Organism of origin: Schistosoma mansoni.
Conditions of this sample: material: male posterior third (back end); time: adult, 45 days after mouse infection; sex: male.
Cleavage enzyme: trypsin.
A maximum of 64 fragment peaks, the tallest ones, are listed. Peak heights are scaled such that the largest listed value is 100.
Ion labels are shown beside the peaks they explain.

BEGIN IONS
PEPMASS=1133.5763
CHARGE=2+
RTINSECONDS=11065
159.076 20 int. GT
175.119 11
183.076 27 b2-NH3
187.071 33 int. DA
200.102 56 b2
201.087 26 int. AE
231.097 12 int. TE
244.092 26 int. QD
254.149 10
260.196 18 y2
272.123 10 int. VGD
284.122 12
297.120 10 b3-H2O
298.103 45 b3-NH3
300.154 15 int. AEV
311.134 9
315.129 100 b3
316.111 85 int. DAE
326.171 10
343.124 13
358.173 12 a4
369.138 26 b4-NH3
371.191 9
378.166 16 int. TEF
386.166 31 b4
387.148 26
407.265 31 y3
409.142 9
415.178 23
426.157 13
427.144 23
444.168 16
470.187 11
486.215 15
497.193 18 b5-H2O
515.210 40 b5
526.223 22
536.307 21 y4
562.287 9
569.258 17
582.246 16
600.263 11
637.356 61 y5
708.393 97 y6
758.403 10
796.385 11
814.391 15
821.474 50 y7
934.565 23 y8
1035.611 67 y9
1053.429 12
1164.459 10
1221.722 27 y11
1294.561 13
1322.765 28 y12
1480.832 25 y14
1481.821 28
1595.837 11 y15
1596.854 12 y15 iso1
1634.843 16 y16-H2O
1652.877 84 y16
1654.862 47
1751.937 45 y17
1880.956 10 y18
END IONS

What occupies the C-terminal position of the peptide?
K, that is, lysine.

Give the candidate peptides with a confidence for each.
AQDAEVGDGTTSVTLLATEFLK
Certainty: almost certain

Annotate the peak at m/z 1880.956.
The ion y18 accounts for m/z 1880.956: the last 18 residues (EVGDGTTSVTLLATEFLK), charge 1+.

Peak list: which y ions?
y2, y3, y4, y5, y6, y7, y8, y9, y11, y12, y14, y15, y16, y17 and y18.

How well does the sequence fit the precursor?
The mass error is +0.2 ppm, as the calculated m/z is 1133.5761.

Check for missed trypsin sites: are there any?
Zero missed sites.